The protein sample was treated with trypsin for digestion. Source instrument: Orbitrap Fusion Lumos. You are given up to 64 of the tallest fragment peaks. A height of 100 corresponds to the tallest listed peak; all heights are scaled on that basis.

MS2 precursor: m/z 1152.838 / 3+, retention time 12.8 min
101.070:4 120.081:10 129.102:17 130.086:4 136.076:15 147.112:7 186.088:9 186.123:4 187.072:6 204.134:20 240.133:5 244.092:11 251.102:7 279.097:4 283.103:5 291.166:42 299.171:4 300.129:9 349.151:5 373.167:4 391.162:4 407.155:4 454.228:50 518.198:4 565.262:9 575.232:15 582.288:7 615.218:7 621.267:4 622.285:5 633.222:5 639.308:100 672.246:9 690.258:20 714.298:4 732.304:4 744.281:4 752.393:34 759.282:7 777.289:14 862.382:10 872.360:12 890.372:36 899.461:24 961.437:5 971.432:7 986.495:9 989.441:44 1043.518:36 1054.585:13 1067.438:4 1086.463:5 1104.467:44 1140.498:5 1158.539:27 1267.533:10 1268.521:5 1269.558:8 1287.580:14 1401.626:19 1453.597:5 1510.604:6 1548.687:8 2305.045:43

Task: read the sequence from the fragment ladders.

Precursor m/z 1152.838 at 3+ works out to 3455.492 Da neutral mass.

The y ions, taken from the C-terminus, build up from water plus a proton (19.018):
y1 147.112: +128.094 = K
y2 204.134: +57.022 = G
y3 291.166: +87.032 = S
y4 454.228: +163.062 = Y
y5 582.288: +128.060 = Q
y6 639.308: +57.020 = G
y7 752.393: +113.085 = L/I
y8 899.461: +147.068 = F
y9 986.495: +87.034 = S
y10 1043.518: +57.023 = G
y11 1158.539: +115.021 = D
y12 1287.580: +129.041 = E
y13 1401.626: +114.046 = N
y14 1548.687: +147.061 = F
Subtract the last y ion from the whole peptide (MH+): 1907.81 = a gap, not read here

b ladder, starting at 1.007 for a proton, read from the N-terminus:
b ion 373.167: +372.160 = perhaps W + W
b ion 575.232: +202.065 = tentatively A + M, or D + S, order unknown
b ion 690.258: +115.026 = D
b ion 777.289: +87.031 = S
b ion 890.372: +113.083 = L/I
b ion 989.441: +99.069 = V
b ion 1104.467: +115.026 = D
b ion 1267.533: +163.066 = Y
b ion 1453.597: +186.064 = tentatively W, or A + D, or E + G, order unknown
b ion 1510.604: +57.007 = G

The complement of y 1548.687 lies 398.22 from b 1510.604: a gap, not read here

That gives <gap 372.160><gap 202.065>DSLVDY<gap 186.064>G<gap 398.22>FNEDGSFLGQYSGK; these steps do not settle the rest. Read L as L or I.

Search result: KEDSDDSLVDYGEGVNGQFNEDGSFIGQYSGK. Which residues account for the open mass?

The gap of 372.160 is KED, calculated 372.164.
The gap of 202.065 is SD, calculated 202.059.
The gap of 186.064 is GE, calculated 186.064.
The gap of 398.22 is VNGQ, calculated 398.191.
Calculated mass 3455.491 Da; observed 3455.492 Da.

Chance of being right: 0.99
Ion assignments: 147.112 [y(1)]; 204.134 [y(2)]; 291.166 [y(3)]; 454.228 [y(4)]; 582.288 [y(5)]; 639.308 [y(6)]; 752.393 [y(7)]; 899.461 [y(8)]; 986.495 [y(9)]; 1043.518 [y(10)]; 1158.539 [y(11)]; 1287.580 [y(12)]; 1401.626 [y(13)]; 1548.687 [y(14)]; 373.167 [b(3)]; 575.232 [b(5)]; 690.258 [b(6)]; 777.289 [b(7)]; 890.372 [b(8)]; 989.441 [b(9)]; 1104.467 [b(10)]; 1267.533 [b(11)]; 1453.597 [b(13)]; 1510.604 [b(14)]; 129.102 [y(1)-H2O]; 130.086 [y(1)-NH3]; 186.123 [y(2)-H2O]; 565.262 [y(5)-NH3]; 622.285 [y(6)-NH3]; 240.133 [b(2)-H2O]; 672.246 [b(6)-H2O]; 759.282 [b(7)-H2O]; 872.360 [b(8)-H2O]; 971.432 [b(9)-H2O]; 1086.463 [b(10)-H2O]; 862.382 [a(8)]; 186.088 [GQ internal]; 187.072 [GE internal]; 244.092 [NE internal]; 251.102 [YS internal]; 279.097 [DY internal]; 299.171 [IGQ internal]; 300.129 [NGQ internal]; 349.151 [GQY internal]; 391.162 [FNE internal]; 407.155 [YGEG internal]; 101.070 [imm Q]; 120.081 [imm F]; 136.076 [imm Y]